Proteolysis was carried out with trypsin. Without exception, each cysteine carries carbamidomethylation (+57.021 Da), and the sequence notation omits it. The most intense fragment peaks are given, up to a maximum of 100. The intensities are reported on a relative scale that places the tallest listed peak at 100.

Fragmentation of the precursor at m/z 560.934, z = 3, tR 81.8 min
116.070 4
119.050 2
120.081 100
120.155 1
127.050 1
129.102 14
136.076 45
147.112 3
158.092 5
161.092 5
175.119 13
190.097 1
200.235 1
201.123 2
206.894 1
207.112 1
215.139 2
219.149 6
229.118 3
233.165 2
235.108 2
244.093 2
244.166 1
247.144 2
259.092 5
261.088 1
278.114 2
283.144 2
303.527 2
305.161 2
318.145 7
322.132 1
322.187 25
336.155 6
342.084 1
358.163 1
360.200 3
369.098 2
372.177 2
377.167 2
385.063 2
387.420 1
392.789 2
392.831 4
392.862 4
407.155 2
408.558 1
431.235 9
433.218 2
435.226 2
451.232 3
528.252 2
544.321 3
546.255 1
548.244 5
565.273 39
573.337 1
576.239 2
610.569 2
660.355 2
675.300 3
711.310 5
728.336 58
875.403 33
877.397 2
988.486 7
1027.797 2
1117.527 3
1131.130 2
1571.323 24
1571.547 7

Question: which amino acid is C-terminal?
Arginine, R.

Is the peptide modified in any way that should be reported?
The answer is no.

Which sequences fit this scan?
1) TSFVEELFYNEFR: very strong

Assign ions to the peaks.
120.081 → immonium F
136.076 → immonium Y
158.092 → y1-NH3+
161.092 → a2+
175.119 → y1+
201.123 → int(VE-CO)
207.112 → int(SF-CO)
219.149 → int(FV-CO)
229.118 → int(VE)
235.108 → int(SF)
244.093 → int(NE)
247.144 → int(FV)
259.092 → int(EE)
278.114 → int(YN)
305.161 → y2-NH3+
318.145 → b3-H2O+
322.187 → y2+
336.155 → b3+
358.163 → int(VEE)
372.177 → int(EEL)
407.155 → int(YNE)
433.218 → y3-H2O+
435.226 → b4+
451.232 → y3+
546.255 → b5-H2O+
548.244 → y4-NH3+
565.273 → y4+
675.300 → b6-H2O+
711.310 → y5-NH3+
728.336 → y5+
875.403 → y6+
988.486 → y7+
1117.527 → y8+

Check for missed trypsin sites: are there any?
The peptide contains none.

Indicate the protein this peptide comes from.
Fer-1-related (A0A5K4EP01), residues 942 to 954; it is shared, with other genes numbering 4.